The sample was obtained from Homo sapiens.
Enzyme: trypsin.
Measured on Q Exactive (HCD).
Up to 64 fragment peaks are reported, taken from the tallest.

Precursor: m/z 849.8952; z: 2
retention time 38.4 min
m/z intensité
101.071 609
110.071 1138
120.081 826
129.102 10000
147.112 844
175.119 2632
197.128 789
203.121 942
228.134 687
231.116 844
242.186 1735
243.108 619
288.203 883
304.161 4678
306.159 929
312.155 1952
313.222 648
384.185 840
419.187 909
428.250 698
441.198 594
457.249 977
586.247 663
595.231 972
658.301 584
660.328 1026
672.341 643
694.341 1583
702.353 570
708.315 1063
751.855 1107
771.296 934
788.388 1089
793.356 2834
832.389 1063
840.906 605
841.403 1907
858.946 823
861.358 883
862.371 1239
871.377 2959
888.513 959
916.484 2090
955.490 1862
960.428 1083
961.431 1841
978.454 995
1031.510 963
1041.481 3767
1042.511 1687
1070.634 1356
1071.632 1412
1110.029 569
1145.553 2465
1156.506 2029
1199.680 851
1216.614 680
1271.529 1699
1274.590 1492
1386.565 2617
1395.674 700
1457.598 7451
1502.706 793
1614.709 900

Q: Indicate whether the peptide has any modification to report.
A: Yes, the peptide is modified: carbamidomethylation on C11.

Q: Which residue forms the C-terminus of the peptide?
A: That is arginine (R).

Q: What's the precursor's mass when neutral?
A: 1697.776 Da, obtained as 2 × (m/z − 1.00728).

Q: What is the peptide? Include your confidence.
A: LKADDDGIYLC[+57.0215]EMR
P(correct): 0.99
Competing matches: -

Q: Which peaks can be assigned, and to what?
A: y12 1457.598, y8 1041.481, y6 871.377, y13²⁺ 793.356, y1 175.119, y11 1386.565, y9 1156.506, b2 242.186, y10 1271.529, y5 708.315, y4 595.231, y2 306.159, b4 428.250, b3 313.222, b6 658.301

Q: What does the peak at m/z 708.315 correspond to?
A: m/z 708.315 = y5; the last 5 residues (LCEMR), charge 1+.

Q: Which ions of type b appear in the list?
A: b2, b3, b4 and b6.